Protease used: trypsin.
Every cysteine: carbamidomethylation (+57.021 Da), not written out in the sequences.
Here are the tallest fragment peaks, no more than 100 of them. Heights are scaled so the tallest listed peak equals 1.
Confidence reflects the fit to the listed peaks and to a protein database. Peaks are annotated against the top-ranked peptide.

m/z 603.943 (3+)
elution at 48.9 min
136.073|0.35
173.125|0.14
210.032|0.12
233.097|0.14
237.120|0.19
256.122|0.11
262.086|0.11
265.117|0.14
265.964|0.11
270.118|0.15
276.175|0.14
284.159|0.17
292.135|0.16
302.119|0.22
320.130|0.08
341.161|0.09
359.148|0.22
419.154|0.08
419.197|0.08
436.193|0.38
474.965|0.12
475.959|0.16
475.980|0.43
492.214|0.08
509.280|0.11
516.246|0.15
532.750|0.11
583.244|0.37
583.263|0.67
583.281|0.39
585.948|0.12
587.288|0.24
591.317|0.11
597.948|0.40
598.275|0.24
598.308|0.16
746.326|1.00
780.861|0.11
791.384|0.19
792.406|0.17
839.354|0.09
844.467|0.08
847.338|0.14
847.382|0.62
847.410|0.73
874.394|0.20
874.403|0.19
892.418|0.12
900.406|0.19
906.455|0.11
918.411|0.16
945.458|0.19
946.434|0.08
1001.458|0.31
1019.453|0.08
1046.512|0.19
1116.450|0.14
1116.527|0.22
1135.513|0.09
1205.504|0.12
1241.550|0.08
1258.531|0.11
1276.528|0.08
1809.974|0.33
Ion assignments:
* 436.193 = y3
* 583.263 = y4
* 292.135 = y4^2+
* 746.326 = y5
* 847.382 = y6
* 918.411 = y7
* 1019.453 = y8
* 1205.504 = y10
* 233.097 = b2
* 320.130 = b3
* 892.418 = b9
* 900.406 = y7-H2O
* 1001.458 = y8-H2O
* 1258.531 = y11-H2O
* 780.861 = y14-NH3^2+
* 302.119 = b3-H2O
* 516.246 = b5-H2O
* 587.288 = b6-H2O
* 874.394 = b9-H2O
* 597.948 = parent-H2O^3+
* 598.275 = parent-NH3^3+
* 237.120 = internal TY-CO
* 262.086 = internal CT
* 265.117 = internal TY
Sequences that fit: {"MTSLTAADTATYFCTR": 0.99}
Modifications: only the fixed ones; Calculated monoisotopic mass: 1808.8073 Da; Matched intensity: 47%; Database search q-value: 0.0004; Precursor neutral mass: 1808.807 Da